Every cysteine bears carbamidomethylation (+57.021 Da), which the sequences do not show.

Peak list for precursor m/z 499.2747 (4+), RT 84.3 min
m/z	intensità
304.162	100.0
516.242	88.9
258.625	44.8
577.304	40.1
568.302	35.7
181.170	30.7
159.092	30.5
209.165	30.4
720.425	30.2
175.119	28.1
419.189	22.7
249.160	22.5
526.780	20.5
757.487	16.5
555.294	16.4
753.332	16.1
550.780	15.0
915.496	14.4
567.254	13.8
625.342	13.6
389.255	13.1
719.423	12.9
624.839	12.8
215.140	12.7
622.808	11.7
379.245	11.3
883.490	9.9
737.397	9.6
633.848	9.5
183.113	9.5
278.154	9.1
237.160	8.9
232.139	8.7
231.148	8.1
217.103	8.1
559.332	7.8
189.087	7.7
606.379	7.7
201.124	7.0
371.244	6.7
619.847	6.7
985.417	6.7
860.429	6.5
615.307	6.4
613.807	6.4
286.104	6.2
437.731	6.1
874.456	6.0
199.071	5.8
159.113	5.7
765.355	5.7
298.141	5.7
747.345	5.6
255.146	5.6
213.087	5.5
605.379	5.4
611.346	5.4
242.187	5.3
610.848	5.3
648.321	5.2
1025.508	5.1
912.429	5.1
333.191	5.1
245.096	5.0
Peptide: KLFPDSNLHTIIVPDER (0.99)
PTMs: none
Calculated monoisotopic mass: 1993.0633 Da
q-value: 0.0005
Source protein: Gephyrin (BmGphn, A0A2Z6BY24)
Protein positions: 33-49
Order taken from the database: K1-L2, P4-L8
Marked peaks:
y2	304.162
y4	516.242
y4++	258.625
b10++	577.304
b10-H2O++	568.302
y1	175.119
y3	419.189
b9++	526.780
b8	915.496
b11-H2O++ isotope	625.342
b3	389.255
b11-H2O++	624.839
internal TI	215.140
b11++	633.848
b3-H2O	371.244
y5	615.307
internal PD	213.087
b2	242.187

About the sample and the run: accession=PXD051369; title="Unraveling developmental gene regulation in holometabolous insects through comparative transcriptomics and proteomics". organism=Bombyx mori. Experimental condition: material: whole animal; time: egg, freshly laid (white); stage: egg. The protease here was trypsin. Spectra from Orbitrap Exploris 480, fragmentation method HCD.